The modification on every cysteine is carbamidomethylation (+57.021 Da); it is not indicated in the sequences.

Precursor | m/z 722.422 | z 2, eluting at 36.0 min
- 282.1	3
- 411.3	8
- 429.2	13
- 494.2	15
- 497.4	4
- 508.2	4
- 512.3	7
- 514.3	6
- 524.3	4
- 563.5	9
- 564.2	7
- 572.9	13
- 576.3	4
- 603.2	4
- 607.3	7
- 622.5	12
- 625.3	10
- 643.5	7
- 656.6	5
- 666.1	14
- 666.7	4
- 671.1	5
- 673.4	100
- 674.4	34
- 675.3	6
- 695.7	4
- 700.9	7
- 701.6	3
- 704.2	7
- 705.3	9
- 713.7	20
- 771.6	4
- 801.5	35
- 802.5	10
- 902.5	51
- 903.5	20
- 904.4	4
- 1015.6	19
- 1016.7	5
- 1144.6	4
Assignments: b3-H2O 282.1, b4-H2O 411.3, b4 429.2, a5 514.3, b5-H2O 524.3, y10++ 572.9, y5 576.3, y11++ 622.5, b6-H2O 625.3, y12++ 666.1, y6 673.4, y6 13C 674.4, precursor-H2O++ 713.7, b7 771.6, y7 801.5, y7 13C 802.5, y8 902.5, y8 13C 903.5, y9 1015.6, y9 13C 1016.7, y10 1144.6
First choice: LSVELTKPTQTAR, 99%
Elemental formula: C62H110N18O21
Monoisotopic mass: 1442.8093 Da
Share of listed intensity explained: 77%
Cleavages seen: 8 of 12
Neutral mass: 1442.829 Da
Order taken from the database: T9-R13

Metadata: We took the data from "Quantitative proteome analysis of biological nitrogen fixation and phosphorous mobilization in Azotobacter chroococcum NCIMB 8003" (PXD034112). Cells washed in phosphate buffer, sonicated, proteins precipitated with 2D Clean-Up kit, resuspended in urea buffer; label-free LC-MS/MS on Orbitrap Fusion. Experimental condition: organism: Azotobacter chroococcum; strain: NCIMB 8003; material: cells. The protease here was trypsin. Fragmentation was carried out by CID, with Orbitrap Fusion as the instrument. Expect fragment mass errors of up to 0.5 m/z.